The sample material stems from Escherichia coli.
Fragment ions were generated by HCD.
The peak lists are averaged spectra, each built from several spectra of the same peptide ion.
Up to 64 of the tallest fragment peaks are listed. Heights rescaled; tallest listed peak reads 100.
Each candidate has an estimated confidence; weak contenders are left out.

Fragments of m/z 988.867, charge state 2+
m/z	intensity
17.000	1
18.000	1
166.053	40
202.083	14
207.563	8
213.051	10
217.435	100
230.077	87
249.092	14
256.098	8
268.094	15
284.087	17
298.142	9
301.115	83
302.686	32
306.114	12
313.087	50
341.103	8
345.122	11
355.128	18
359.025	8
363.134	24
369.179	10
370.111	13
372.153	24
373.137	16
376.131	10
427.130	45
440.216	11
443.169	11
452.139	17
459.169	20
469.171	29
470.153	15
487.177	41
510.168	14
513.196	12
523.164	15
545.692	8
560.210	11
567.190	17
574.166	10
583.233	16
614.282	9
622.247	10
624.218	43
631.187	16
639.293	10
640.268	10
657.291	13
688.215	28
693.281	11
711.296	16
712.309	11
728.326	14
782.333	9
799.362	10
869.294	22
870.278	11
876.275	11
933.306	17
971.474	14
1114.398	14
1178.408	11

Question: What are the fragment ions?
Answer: 166.053 [y1], 202.083 [a2], 213.051 [b2-NH3], 230.077 [b2], 249.092 [y2-CH4SO], 284.087 [b3-NH3], 301.115 [b3], 306.114 [y3-CH4SO], 313.087 [y2], 355.128 [b4-NH3], 363.134 [y4-CH4SO], 370.111 [y3], 372.153 [b4], 373.137 [internal DAAD], 427.130 [y4], 469.171 [b5-H2O], 470.153 [b5-NH3], 487.177 [b5], 510.168 [y5-CH4SO], 567.190 [y6-CH4SO], 574.166 [y5], 583.233 [b6-NH3], 624.218 [y7-CH4SO], 631.187 [y6], 639.293 [b7-H2O], 640.268 [b7-NH3], 657.291 [b7], 688.215 [y7], 711.296 [b8-NH3], 712.309 [b8-NH3+i], 728.326 [b8], 782.333 [b9-NH3], 799.362 [b9], 869.294 [y10-CH4SO], 876.275 [y9], 933.306 [y10], 1178.408 [y13]

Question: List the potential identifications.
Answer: NDAADLGAAGGMGGMGGM(+15.99)GGM(+15.99)M(+15.99), 0.99